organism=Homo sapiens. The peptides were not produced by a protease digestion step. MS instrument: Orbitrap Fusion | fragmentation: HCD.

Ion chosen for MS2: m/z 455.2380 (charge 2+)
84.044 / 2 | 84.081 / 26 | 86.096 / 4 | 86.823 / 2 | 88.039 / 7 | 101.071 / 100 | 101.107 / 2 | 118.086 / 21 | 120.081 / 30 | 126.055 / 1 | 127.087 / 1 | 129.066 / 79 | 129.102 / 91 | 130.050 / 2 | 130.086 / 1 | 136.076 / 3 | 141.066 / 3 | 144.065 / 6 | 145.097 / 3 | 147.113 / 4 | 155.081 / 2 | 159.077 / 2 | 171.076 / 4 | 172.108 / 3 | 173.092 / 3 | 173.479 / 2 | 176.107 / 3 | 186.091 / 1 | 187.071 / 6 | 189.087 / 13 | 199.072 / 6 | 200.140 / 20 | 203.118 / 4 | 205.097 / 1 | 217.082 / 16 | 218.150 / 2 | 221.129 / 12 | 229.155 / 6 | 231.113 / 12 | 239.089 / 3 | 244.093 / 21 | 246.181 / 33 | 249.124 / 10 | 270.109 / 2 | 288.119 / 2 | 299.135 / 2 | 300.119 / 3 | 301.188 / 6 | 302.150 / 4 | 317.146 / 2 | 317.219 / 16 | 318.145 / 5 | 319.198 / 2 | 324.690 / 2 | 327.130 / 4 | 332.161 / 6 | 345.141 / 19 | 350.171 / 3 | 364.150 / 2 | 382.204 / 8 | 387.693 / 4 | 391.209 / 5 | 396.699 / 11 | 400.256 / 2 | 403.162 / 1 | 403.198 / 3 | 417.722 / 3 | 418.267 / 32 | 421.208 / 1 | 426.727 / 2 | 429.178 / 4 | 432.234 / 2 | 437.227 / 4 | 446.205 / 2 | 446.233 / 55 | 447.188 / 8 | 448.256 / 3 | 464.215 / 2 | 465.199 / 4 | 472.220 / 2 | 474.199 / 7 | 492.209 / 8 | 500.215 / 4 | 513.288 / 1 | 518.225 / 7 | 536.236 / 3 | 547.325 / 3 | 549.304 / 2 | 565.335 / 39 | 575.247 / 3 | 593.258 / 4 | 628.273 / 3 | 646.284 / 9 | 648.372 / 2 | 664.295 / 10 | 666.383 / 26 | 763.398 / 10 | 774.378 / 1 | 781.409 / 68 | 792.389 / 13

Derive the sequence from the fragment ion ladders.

Precursor: m/z 455.2380; charge: 2+; neutral mass: 908.461 Da.

Take water plus a proton (19.018) as the start and read the y series from the C-terminus:
y1 118.086: +99.068 = V
y2 246.181: +128.095 = K
y3 317.219: +71.038 = A
y4 418.267: +101.048 = T
y5 565.335: +147.068 = F
y6 666.383: +101.048 = T
y7 781.409: +115.026 = D
From the last y ion to the intact peptide (MH+): 128.06 = a gap that fits Q, or A + G (order open)

For the b series, read from the N-terminus and start from a proton (1.007):
b ion 129.066: +128.059 = a gap that fits Q, or A + G (order open)
b ion 244.093: +115.027 = D
b ion 345.141: +101.048 = T
b ion 492.209: +147.068 = F
b ion 593.258: +101.049 = T
b ion 664.295: +71.037 = A
b ion 792.389: +128.094 = K
Beyond the last b ion, up to the whole peptide (MH+, less water): 99.07 = V

Partial sequence: <gap 128.059>DTFTAKV.

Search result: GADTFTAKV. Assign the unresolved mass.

- GA: calculated 128.059, observed 128.059
Peptide mass: 908.460 Da (calculated).

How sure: near certain
Peak identities: 101.071 (a2); 129.066 (b2); 781.409 (y7); 446.233 (precursor-H2O++); 565.335 (y5); 246.181 (y2); 418.267 (y4); 120.081 (immonium F); 666.383 (y6); 84.081 (immonium K-NH3); 244.093 (b3); 118.086 (y1); 200.140 (AK internal); 345.141 (b4); 317.219 (y3); 217.082 (DT internal); 189.087 (DT-CO internal); 792.389 (b8); 231.113 (TF-H2O internal); 221.129 (TF-CO internal); 396.699 (b8++); 763.398 (y7-H2O); 249.124 (TF internal); 664.295 (b7); 646.284 (b7-H2O); 492.209 (b5); 382.204 (y7-H2O++); 474.199 (b5-H2O); 88.039 (immonium D); 187.071 (AD internal); 301.188 (TAK internal); 229.155 (y2-NH3); 199.072 (DT-H2O internal); 332.161 (TFT-H2O internal); 391.209 (y7++); 593.258 (b6); 327.130 (b4-H2O); 387.693 (b8-H2O++); 465.199 (DTFT internal); 575.247 (b6-H2O); 448.256 (FTAK internal); 547.325 (y5-H2O); 350.171 (TFT internal); 173.092 (TA internal); 145.097 (TA-CO internal); 417.722 (y8-H2O++); 364.150 (DTF internal); 648.372 (y6-H2O); 270.109 (ADT-H2O internal); 324.690 (y6-H2O++); 464.215 (a5); 426.727 (y8++); 317.146 (a4); 155.081 (TA-H2O internal); 288.119 (ADT internal); 400.256 (y4-H2O); 159.077 (AD-CO internal); 101.107 (immonium K); 774.378 (b8-H2O); 421.208 (TFTA internal)